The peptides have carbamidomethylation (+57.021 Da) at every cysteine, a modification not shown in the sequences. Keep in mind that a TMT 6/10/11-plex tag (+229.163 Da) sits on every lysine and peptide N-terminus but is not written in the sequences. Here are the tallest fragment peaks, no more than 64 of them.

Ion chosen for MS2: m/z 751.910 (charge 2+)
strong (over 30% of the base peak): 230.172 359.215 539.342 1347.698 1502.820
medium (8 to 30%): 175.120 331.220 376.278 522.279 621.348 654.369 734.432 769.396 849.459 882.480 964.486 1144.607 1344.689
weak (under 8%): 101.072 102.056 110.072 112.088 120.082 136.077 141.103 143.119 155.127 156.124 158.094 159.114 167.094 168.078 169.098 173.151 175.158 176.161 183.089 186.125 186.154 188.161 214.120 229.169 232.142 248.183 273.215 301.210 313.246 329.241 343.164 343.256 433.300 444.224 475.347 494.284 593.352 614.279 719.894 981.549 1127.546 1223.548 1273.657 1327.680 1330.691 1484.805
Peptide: Q(+0.98)YVIDDYK
Est. probability: 0.99
Molecular formula: C64[13C]8H109N11[15N]2O21
Theoretical neutral mass: 1501.8070 Da
Bonds covered: 7 of 7
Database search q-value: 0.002
Protein: Hypothetical membrane associated protein (H16_A0407, Q0KEL4)
Protein positions: 69-76
Organism: Cupriavidus necator
Measured neutral mass: 1501.805 Da
Residues whose order the peaks leave open: none
Peak identities: 376.278 (y1); 539.342 (y2); 654.369 (y3); 769.396 (y4); 882.480 (y5); 981.549 (y6); 1144.607 (y7); 359.215 (b1); 522.279 (b2); 621.348 (b3); 734.432 (b4); 849.459 (b5); 964.486 (b6); 1127.546 (b7); 331.220 (a1); 494.284 (a2); 593.352 (a3); 1502.820 (prec); 136.077 (imm Y); 230.172 (intact tag)

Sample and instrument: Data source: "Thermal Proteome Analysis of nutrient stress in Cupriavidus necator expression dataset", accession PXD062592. The sample was prepared from Cupriavidus necator H16. Sample conditions: strain: H16; material: cells. Digest: trypsin. Acquired on Q Exactive. Note that fragments of known charge are reported as if singly charged.